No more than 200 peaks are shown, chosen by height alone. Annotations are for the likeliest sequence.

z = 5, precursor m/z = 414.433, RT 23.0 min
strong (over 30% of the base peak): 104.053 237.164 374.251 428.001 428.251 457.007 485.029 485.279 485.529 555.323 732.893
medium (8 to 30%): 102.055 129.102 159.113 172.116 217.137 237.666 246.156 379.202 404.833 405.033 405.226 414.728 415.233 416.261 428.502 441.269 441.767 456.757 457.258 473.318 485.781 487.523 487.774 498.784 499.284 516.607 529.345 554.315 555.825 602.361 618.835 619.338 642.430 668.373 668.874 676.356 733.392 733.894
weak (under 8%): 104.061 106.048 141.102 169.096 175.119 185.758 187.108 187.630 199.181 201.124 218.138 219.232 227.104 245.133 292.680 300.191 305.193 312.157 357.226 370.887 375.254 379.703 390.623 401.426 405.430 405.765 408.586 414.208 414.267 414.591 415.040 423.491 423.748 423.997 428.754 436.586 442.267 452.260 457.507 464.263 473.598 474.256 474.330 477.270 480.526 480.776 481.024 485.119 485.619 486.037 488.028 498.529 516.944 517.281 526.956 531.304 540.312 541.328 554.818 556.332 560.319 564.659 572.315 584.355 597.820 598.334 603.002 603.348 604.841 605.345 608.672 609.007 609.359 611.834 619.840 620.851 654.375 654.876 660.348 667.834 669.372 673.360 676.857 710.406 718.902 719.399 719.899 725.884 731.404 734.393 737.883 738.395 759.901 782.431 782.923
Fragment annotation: 175.119 [y1] | 246.156 [y2] | 374.251 [y3] | 187.630 [y3 2+] | 473.318 [y4] | 237.164 [y4 2+] | 602.361 [y5] | 731.404 [y6] | 608.672 [y15 3+] | 245.133 [b2] | 620.851 [b10 2+] | 357.226 [y3-NH3] | 584.355 [y5-H2O] | 292.680 [y5-H2O 2+] | 710.406 [b6-H2O] | 611.834 [b10-H2O 2+] | 217.137 [a2] | 102.055 [imm E] | 104.053 [imm M] | 218.138 [a2 iso1] | 237.666 [y4 2+ iso1] | 375.254 [y3 iso1] | 609.007 [y15 3+ iso1]
Suggested sequence: MLDIRVIRENPEEVKAR
Reliability: confident
Not ruled out: n/a
Theoretical neutral mass: 2067.1259 Da
Explained intensity: 17%
Source protein: Serine--tRNA ligase (serS, B2UPP6)
Observed mass: 2067.129 Da
Residues whose order the peaks leave open: M1-L2, D3-N10

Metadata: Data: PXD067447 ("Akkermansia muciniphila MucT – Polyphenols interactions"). Sample origin: Akkermansia muciniphila ATCC BAA-835. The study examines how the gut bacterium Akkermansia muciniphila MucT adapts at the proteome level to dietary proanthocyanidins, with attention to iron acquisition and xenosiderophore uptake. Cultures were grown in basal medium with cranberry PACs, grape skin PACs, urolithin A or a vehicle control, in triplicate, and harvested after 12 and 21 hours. The sample: strain: MucT (ATCC BAA-835); material: cells; medium: basal medium; treatment: vehicle control; time: 21 h. Proteolysis was carried out with trypsin. Instrument: Orbitrap Exploris 480; fragmentation: HCD.